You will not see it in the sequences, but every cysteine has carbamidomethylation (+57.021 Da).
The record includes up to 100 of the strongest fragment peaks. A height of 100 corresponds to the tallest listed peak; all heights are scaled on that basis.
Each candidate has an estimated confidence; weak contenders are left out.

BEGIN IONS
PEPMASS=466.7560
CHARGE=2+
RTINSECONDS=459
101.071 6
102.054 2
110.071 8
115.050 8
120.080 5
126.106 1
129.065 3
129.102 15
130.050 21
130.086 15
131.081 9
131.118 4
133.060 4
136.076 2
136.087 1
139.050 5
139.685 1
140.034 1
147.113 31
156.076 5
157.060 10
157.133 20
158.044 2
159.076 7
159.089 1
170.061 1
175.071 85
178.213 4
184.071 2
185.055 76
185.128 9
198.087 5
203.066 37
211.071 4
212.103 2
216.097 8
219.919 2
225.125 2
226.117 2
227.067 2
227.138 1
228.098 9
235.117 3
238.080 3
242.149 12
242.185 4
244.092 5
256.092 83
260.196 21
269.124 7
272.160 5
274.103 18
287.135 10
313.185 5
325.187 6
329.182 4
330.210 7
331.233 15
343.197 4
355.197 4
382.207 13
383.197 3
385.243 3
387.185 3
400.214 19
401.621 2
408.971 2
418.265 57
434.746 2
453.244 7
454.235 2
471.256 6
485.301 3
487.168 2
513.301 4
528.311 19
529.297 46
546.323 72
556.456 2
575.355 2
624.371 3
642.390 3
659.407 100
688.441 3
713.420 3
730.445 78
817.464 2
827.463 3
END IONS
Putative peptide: DSALQSALK (confident, 99%)
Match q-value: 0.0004
Explained peaks:
- 101.071: imm. Q
- 129.102: y1-18
- 130.086: y1-17
- 131.081: SA-28 internal
- 147.113: y1
- 157.133: AL-28 internal
- 159.076: SA internal
- 175.071: a2
- 185.055: b2-18
- 185.128: AL internal
- 198.087: QS-18 internal
- 203.066: b2
- 216.097: QS internal
- 242.149: LQ internal
- 242.185: y2-18
- 256.092: b3-18
- 260.196: y2
- 269.124: QSA-18 internal
- 272.160: SAL internal
- 274.103: b3
- 287.135: QSA internal
- 313.185: ALQ internal
- 329.182: LQS internal
- 330.210: y6(2+)
- 331.233: y3
- 387.185: b4
- 418.265: y4
- 528.311: y5-18
- 529.297: y5-17
- 546.323: y5
- 659.407: y6
- 713.420: y7-17
- 730.445: y7

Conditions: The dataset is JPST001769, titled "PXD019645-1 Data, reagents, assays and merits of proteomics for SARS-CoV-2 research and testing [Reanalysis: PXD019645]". Cell line proteomes, likely fractionated for deep coverage and in part stable isotope labelled; LC-MS/MS on Orbitrap Fusion Lumos; reprocessed with MaxQuant. Cleavage enzyme: trypsin. The mass spectrometer was Orbitrap Fusion Lumos.